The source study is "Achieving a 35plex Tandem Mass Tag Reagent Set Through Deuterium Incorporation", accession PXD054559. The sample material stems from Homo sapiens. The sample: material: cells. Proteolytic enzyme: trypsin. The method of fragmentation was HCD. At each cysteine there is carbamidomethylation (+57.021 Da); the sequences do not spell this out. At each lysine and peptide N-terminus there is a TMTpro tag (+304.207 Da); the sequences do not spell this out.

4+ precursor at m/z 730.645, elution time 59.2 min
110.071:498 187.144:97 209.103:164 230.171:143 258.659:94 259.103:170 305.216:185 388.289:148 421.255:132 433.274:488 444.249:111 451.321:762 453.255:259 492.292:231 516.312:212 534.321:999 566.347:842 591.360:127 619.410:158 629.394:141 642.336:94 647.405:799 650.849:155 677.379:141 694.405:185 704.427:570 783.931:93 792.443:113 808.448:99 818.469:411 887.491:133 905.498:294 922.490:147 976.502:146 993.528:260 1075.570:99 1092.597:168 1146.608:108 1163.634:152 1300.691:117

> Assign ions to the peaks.
451.32  y1 +K
566.35  y2 +D
694.41  y3 +Q
808.45  y4 +N
922.49  y5 +N
993.53  y6 +A
1092.60  y7 +V
1163.63  y8 +A
1300.69  y9 +H
650.85  y9 2+
792.44  y12 2+ +GLI
433.27  b1 +Q
534.32  b2 +T
647.41  b3 +I
704.43  b4 +G
818.47  b5 +N
905.50  b6 +S
677.38  y3-NH3
976.50  y6-NH3
1075.57  y7-NH3
1146.61  y8-NH3
642.34  y9-NH3 2+
783.93  y12-NH3 2+
516.31  b2-H2O
629.39  b3-H2O
887.49  b6-H2O
619.41  a3
209.10  internal HA
259.10  internal GNS
421.26  internal GLIH
110.07  imm H
305.22  intact tag

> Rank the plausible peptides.
- QTIGNSCGTIGLIHAVANNQDK, confident

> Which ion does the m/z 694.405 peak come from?
Identity of m/z 694.405: y3 - the last 3 residues (QDK), charge 1+.

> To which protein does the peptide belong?
Ubiquitin carboxyl-terminal hydrolase isozyme L1 (UCHL1, P09936), residues 84 to 105.